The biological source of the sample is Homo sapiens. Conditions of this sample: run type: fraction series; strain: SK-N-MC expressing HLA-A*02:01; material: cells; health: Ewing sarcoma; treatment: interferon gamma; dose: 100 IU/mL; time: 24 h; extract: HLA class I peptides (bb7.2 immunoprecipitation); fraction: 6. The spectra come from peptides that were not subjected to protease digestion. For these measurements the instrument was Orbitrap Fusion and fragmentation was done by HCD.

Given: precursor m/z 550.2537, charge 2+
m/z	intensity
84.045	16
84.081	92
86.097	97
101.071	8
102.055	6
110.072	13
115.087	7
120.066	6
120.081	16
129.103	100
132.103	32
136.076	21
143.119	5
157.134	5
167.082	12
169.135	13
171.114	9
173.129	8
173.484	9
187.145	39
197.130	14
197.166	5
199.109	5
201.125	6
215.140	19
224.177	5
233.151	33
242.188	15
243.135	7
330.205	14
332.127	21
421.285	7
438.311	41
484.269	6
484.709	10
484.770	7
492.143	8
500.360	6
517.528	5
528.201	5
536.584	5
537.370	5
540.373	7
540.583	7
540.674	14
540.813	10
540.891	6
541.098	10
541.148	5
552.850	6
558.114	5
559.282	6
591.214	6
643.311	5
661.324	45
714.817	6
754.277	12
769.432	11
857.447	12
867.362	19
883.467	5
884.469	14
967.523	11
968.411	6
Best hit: NM[+15.9949]DDVYITI
Certainty: confident
Share of listed intensity explained: 26% | Bonds covered: 5 of 8 | From protein: Testis-expressed protein 2 (TEX2, Q8IWB9) | Species: Homo sapiens | Measured neutral mass: 1098.493 Da | Order taken from the database: N1-D4
Peak annotations: 132.103 y1 +I, 233.151 y2 +T, 492.143 b4, 591.214 b5 +V, 754.277 b6 +Y, 867.362 b7 +I, 968.411 b8 +T, 215.140 y2-H2O, 86.097 imm L/I, 136.076 imm Y